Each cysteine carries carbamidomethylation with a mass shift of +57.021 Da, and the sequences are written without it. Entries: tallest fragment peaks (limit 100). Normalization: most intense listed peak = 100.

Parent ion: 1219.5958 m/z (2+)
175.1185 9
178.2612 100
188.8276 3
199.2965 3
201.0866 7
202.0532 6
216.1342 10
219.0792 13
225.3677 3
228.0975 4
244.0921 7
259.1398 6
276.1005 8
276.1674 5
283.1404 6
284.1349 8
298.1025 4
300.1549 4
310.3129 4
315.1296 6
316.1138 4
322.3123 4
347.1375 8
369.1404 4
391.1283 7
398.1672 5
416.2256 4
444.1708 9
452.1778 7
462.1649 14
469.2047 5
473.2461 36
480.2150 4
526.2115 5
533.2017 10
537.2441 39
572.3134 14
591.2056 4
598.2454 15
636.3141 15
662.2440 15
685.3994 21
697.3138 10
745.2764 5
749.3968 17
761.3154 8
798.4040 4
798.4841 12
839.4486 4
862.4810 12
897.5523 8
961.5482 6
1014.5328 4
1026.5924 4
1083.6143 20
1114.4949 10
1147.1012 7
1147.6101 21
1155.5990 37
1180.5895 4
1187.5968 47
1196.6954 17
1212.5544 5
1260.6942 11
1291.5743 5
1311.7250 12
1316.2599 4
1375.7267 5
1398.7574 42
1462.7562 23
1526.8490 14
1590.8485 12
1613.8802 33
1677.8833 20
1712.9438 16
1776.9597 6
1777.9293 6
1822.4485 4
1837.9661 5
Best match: AM[Oxidation]QDAEVSKSDIGEVILVGGM[Oxidation]TR
Certainty: confident, 99%
Modifications: oxidation on M2 and oxidation on M21
Explained intensity: 71%
Protein: Stress-70 protein, mitochondrial (HSPA9, P38646)
Protein's organism: Homo sapiens
Measured neutral mass: 2437.177 Da
Stretches of unproven order: A1-M2, G13-E14, G19-M21
Fragment matches:
175.1185  y1
219.0792  b2
259.1398  y2-17
276.1674  y2
283.1404  b3-64
298.1025  internal DAE-18
300.1549  internal AEV
315.1296  internal QDA
316.1138  internal DAE
347.1375  b3
391.1283  internal M[Oxidation]QD
398.1672  b4-64
416.2256  y4-64
444.1708  internal QDAE
462.1649  b4
469.2047  b5-64
473.2461  y5-64
533.2017  b5
537.2441  y5
572.3134  y6-64
598.2454  b6-64
636.3141  y6
662.2440  b6
685.3994  y7-64
697.3138  b7-64
749.3968  y7
761.3154  b7
798.4841  y8-64
839.4486  y16(2+)
862.4810  y8
897.5523  y9-64
961.5482  y9
1026.5924  y10-64
1083.6143  y11-64
1114.4949  b11-64
1147.6101  y11
1187.5968  precursor-64(2+)
1196.6954  y12-64
1260.6942  y12
1291.5743  b12
1311.7250  y13-64
1375.7267  y13
1398.7574  y14-64
1462.7562  y14
1526.8490  y15-64
1590.8485  y15
1613.8802  y16-64
1677.8833  y16
1712.9438  y17-64
1776.9597  y17

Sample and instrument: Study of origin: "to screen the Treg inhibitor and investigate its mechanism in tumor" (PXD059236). Sample origin: Homo sapiens. Experimental condition: strain: HEK293T expressing RUNX1-Clu-Myc; genotype: overexpression of RUNX1-Clu-Myc; treatment: MG132 then Lanatoside C; dose: MG132 5 µM; time: MG132 1 h, then Lanatoside C 6 h. The sample was digested using trypsin. The fragmentation method was HCD, and the measurements were made on Orbitrap Fusion Lumos.